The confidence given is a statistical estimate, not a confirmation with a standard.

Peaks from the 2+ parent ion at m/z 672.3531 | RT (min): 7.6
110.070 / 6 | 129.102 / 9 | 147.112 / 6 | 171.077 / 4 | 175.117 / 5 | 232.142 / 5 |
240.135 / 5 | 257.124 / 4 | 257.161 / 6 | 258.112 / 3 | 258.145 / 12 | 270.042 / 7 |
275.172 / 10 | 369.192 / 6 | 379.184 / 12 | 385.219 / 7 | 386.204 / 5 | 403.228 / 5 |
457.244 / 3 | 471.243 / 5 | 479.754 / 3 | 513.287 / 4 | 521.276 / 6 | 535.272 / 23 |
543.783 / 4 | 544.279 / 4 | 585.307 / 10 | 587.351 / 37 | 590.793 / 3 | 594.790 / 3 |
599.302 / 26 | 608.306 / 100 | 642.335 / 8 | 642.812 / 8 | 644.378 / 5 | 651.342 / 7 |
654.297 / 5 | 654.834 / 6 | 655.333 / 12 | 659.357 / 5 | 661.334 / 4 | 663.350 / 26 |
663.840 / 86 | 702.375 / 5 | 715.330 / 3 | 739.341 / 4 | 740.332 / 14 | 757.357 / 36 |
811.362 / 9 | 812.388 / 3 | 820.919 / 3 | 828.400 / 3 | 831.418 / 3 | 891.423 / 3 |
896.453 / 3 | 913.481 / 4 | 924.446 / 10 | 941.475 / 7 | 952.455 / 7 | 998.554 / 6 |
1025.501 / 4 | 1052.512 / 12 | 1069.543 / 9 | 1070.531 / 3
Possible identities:
#1 RRAEEDALQQK [firm, 99%]
Modified residues: none | Chemical formula: C54H94N20O20 | Monoisotopic mass: 1342.6953 Da | Explained intensity: 63%
Ions assigned: y1 at 147.112; y2 at 275.172; y3 at 403.228; y5 at 587.351; y6 at 702.375; y7 at 831.418; b4 at 513.287; b5 at 642.335; b6 at 757.357; b6(2+) at 379.184; b7 at 828.400; b8 at 941.475; b8(2+) at 471.243; b9 at 1069.543; b9(2+) at 535.272; b10(2+) at 599.302; y1-H2O at 129.102; y2-H2O at 257.161; y2-NH3 at 258.145; y3-H2O at 385.219; y3-NH3 at 386.204; y10-H2O(2+) at 585.307; b6-H2O at 739.341; b6-NH3 at 740.332; b7-NH3 at 811.362; b8-NH3 at 924.446; b9-NH3 at 1052.512; b10-NH3(2+) at 590.793; a8 at 913.481; precursor-H2O(2+) at 663.350; precursor-NH3(2+) at 663.840; internal-QQ at 257.124

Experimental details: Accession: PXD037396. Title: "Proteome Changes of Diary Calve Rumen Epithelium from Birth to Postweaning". The sample derives from Bos taurus. Conditions of this sample: strain: Holstein; material: rumen epithelium. Proteins were subjected to digestion with trypsin. The instrument in this experiment was Q Exactive HF; ions were fragmented by HCD.